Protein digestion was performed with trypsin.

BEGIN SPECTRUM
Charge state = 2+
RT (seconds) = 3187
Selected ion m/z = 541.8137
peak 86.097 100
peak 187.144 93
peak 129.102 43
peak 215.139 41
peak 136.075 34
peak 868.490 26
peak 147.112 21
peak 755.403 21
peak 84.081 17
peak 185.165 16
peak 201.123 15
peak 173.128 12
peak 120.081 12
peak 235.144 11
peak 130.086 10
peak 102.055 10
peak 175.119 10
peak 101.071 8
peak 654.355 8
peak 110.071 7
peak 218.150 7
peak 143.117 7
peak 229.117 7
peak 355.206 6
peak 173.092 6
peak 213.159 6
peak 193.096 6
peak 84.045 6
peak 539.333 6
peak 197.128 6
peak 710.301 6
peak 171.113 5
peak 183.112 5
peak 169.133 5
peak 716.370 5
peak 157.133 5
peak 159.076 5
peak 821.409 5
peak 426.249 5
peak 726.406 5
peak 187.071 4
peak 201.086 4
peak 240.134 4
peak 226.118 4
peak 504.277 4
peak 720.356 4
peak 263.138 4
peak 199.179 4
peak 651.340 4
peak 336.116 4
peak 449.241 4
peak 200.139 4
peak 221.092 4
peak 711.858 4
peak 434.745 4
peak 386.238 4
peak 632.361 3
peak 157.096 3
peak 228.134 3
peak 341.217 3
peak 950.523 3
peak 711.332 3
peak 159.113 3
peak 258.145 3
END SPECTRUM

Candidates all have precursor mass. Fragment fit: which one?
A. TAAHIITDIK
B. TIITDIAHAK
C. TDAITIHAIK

B; TIITDIAHAK.

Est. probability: 99%
What each peak is: y1 +K at 147.112, y2 +A at 218.150, y3 +H at 355.206, y4 +A at 426.249, y5 +I at 539.333, y6 +D at 654.355, y7 +T at 755.403, y8 +I at 868.490, y8^2 at 434.745, b2 +TI at 215.139, y1-18 at 129.102, y1-17 at 130.086, y2-18 at 200.139, y2-17 at 201.123, b2-18 at 197.128, a2 at 187.144, int. DI at 229.117, imm K-17 at 84.081, imm L/I at 86.097, imm H at 110.071